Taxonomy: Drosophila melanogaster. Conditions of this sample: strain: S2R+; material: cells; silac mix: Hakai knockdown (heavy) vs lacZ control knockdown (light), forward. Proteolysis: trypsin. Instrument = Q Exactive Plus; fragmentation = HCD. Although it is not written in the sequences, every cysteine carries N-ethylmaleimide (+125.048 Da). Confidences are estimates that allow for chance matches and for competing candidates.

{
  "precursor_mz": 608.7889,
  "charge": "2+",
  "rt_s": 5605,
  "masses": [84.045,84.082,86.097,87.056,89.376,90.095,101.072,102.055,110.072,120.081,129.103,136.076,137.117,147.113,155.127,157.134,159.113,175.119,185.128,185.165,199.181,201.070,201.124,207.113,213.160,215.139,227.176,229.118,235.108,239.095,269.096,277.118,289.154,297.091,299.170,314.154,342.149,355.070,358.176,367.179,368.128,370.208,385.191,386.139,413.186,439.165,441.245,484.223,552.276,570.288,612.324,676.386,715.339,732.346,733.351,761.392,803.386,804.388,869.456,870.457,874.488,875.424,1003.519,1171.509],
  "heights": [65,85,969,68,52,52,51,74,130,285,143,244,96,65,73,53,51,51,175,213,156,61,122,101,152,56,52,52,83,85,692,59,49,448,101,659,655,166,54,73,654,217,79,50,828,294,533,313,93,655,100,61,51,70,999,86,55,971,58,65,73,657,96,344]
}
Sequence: CLAAYEAANR(+10.01) 99%
Modified residues: a heavy SILAC label on R10; Theoretical neutral mass: 1215.5582 Da; Error: +4.2 ppm; Explained intensity: 62%; Bonds covered: 8 of 9; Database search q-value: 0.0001; Protein match: Sorting nexin 6, isoform B (Snx6, M9NDI3); Location: 359-368; Measured neutral mass: 1215.563 Da; Residues the ladder does not order: C1-L2
What each peak is: E-H2O immonium 84.045 | L/I immonium 86.097 | N immonium 87.056 | E immonium 102.055 | Y immonium 136.076 | y1 185.128 | a1 201.070 | int. AY-CO 207.113 | int. AY 235.108 | y2 299.170 | a2 314.154 | b2 342.149 | y6-H2O^2+ 358.176 | y6^2+ 367.179 | y3 370.208 | a3 385.191 | b3 413.186 | y4 441.245 | b4 484.223 | y5-H2O 552.276 | y5 570.288 | y6-H2O 715.339 | y6 733.351 | y7 804.388 | y8 875.424